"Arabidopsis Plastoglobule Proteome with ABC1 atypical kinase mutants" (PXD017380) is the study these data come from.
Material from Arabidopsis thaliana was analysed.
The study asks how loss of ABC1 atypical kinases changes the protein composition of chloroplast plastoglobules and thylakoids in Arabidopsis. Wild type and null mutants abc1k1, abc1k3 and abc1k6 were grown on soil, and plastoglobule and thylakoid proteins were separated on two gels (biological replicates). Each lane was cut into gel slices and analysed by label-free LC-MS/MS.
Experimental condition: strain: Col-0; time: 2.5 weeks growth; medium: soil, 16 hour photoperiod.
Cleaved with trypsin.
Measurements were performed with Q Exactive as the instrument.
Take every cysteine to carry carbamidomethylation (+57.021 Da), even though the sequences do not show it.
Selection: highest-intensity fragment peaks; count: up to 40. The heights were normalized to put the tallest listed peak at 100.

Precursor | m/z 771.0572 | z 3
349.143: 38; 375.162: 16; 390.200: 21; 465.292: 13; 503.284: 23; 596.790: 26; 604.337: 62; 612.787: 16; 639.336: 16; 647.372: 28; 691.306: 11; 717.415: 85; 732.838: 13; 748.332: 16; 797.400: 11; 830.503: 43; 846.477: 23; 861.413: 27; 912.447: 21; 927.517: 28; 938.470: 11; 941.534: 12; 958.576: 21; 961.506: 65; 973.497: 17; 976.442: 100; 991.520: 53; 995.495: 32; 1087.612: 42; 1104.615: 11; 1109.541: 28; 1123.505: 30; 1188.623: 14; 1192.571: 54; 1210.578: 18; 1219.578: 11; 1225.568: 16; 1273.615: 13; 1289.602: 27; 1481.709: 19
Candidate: KM(ox)ANETGLDFTEQIITLENK
Estimated confidence: 0.99
Chemical formula: C99H163N25O36S | Explained intensity: 49% | Measured neutral mass: 2310.150 Da
Fragment matches: 390.20 y_3 | 503.28 y_4 | 604.34 y_5 | 717.42 y_6 | 830.50 y_7 | 958.58 y_8 | 1087.61 y_9 | 691.31 b_6 | 748.33 b_7 | 861.41 b_8 | 976.44 b_9 | 1123.51 b_10 | 612.79 b_11++ | 941.53 y_8-NH3 | 912.45 b_9-CH4SO | 1289.60 b_12-CH4SO